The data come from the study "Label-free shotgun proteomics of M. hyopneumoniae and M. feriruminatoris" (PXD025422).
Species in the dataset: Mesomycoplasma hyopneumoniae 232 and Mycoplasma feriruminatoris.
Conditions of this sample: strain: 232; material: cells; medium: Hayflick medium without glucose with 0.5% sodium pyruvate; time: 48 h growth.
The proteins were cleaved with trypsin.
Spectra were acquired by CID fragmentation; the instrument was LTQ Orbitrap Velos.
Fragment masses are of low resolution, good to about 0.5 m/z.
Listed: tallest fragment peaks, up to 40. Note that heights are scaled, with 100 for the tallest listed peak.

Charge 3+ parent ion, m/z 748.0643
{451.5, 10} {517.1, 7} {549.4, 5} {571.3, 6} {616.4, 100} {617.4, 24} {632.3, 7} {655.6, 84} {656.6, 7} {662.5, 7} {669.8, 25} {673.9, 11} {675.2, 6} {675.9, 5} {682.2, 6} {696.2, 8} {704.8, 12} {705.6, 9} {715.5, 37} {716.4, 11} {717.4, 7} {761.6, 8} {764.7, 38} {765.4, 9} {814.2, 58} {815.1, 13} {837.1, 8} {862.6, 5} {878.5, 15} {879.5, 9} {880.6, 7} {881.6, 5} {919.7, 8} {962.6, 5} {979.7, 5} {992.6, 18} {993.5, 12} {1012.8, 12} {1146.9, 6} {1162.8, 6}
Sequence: FAPPGTPVIVTGLNYVPEAGDK
Estimated probability: 90%
Modifications: none
Formula: C104H160N24O31
Calculated monoisotopic mass: 2241.1681 Da
Matched intensity: 57%
Annotated peaks:
m/z 616.4: y(6)
m/z 715.5: y(7)
m/z 878.5: y(8)
m/z 992.6: y(9)
m/z 1162.8: y(11)
m/z 632.3: y(12)++
m/z 682.2: y(13)++
m/z 1012.8: y(20)++
m/z 571.3: b(6)
m/z 979.7: b(10)
m/z 764.7: b(15)++
m/z 814.2: b(16)++
m/z 617.4: y(6) isotope
m/z 716.4: y(7) isotope
m/z 879.5: y(8) isotope
m/z 993.5: y(9) isotope